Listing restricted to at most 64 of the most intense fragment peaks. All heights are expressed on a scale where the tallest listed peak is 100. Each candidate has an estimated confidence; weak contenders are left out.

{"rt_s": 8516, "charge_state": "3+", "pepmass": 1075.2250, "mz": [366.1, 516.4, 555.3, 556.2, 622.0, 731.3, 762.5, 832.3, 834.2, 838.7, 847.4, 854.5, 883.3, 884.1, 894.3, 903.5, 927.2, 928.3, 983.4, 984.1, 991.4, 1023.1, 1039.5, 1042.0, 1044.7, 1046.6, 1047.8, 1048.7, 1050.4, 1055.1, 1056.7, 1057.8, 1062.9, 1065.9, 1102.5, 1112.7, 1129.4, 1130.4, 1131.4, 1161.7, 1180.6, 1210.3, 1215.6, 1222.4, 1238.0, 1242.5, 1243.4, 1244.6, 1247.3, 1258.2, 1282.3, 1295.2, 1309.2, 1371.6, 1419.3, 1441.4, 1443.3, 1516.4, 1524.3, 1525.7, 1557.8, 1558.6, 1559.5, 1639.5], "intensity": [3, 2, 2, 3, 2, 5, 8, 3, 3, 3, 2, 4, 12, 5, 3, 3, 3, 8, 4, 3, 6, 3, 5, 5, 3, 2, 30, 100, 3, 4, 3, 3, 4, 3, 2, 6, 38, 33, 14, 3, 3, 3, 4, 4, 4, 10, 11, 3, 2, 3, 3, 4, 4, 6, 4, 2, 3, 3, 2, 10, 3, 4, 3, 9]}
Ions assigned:
731.3 y6
832.3 y7
903.5 y8
1129.4 y10
1242.5 y11
894.3 y17^2
1023.1 y19^2
555.3 b3
854.5 b6
983.4 b7
991.4 b17^2
1047.8 b18^2
1247.3 b22^2
1419.3 b25^2
1525.7 b27^2
883.3 b15-H2O^2 or b15-NH3^2
1130.4 y10 M+1
Possible identities:
#1 [TMT6plex]-EPVGLEEPVEQSSTAAQLPEATSQELVR - 90%
Mods: a TMT 6/10/11-plex tag on the N-terminus
Molecular formula: C135[13C]4H228N35[15N]O51
Calculated mass: 3222.6459 Da
Precursor error: +2.3 ppm
Matched intensity: 38%
Bond coverage: 12 of 27
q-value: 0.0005
Observed mass: 3222.653 Da
Residues whose order the peaks leave open: E1-V3, G4-E6, P8-V9, E10-Q11, S12-Q17, P19-E20, S23-E25, L26-V27

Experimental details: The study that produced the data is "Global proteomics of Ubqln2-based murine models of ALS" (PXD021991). Species listed for the study: Homo sapiens and Mus musculus. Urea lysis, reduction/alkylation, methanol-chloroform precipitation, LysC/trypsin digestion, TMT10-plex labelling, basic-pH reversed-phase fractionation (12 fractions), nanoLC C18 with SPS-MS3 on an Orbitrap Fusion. Experimental condition: material: hippocampus; tmt channels: Ubqln2 knockout and wild type littermates mixed; method: TMT10-plex SPS-MS3, Orbitrap Fusion; fraction: 4. The proteins had been digested by trypsin. Fragmented by CID. MS2 resolution: low (0.5 m/z tolerance).